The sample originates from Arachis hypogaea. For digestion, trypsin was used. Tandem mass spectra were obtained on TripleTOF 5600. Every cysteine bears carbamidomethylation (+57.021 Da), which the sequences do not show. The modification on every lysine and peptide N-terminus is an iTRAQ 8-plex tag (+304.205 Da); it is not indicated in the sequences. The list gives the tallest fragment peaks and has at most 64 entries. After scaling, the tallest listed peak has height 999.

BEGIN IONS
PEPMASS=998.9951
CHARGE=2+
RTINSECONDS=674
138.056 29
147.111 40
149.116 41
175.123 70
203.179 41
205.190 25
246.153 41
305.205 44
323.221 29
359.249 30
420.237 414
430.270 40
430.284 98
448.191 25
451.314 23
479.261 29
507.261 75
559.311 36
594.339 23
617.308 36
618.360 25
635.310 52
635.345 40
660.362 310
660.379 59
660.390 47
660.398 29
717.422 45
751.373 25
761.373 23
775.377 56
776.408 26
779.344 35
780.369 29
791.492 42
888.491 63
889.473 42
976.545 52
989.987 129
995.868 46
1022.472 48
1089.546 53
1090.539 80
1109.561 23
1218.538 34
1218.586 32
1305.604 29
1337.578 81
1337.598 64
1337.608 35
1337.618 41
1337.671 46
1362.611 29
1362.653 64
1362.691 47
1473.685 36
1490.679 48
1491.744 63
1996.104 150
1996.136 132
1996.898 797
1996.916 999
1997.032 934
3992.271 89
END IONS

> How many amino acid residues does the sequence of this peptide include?
16 residues.

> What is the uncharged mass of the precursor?
Mass (neutral) 1995.976 Da, computed as (m/z − 1.00728) × 2.

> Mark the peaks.
y2 246.15; y4 430.28; y5 559.31; y6 660.36; y7 775.38; y8 888.49; y10 1089.55; y11 1218.59; y12 1305.60; y13 1362.65; y14 1490.68; b1 420.24; b2 507.26; b7 1022.47; b10 1337.61; y9-H2O++ 479.26; y14-NH3 1473.69; y15-H2O++ 780.37; b3-H2O 617.31; b5-H2O 761.37; precursor-H2O++ 989.99

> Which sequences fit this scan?
DSQGSENSLDTEALAR - firm